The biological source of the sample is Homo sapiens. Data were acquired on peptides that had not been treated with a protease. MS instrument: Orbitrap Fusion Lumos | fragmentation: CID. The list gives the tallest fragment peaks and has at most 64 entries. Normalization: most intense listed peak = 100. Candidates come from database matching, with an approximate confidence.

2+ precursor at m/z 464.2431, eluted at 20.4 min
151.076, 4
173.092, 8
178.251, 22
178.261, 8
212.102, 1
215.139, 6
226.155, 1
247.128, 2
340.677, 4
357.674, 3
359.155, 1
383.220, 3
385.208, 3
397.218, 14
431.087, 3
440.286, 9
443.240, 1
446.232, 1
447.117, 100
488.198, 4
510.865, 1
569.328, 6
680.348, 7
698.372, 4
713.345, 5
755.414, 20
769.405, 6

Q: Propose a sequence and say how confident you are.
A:
* ASAEEPKPV	99%

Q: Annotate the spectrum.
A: b3-H2O at 212.10, y2 at 215.14, b4 at 359.16, y7 2+ at 385.21, y4 at 440.29, b5 at 488.20, y5 at 569.33, y6 at 698.37, b7 at 713.35, y7 at 769.41

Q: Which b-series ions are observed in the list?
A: b4, b5 and b7.

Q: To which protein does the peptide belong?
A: Brain acid soluble protein 1 (BASP1, P80723), residues 204 to 212.

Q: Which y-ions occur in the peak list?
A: y2, y4, y5, y6 and y7.

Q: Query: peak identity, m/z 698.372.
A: What appears at m/z 698.372 is y6, namely the last 6 residues (EEPKPV), charge 1+.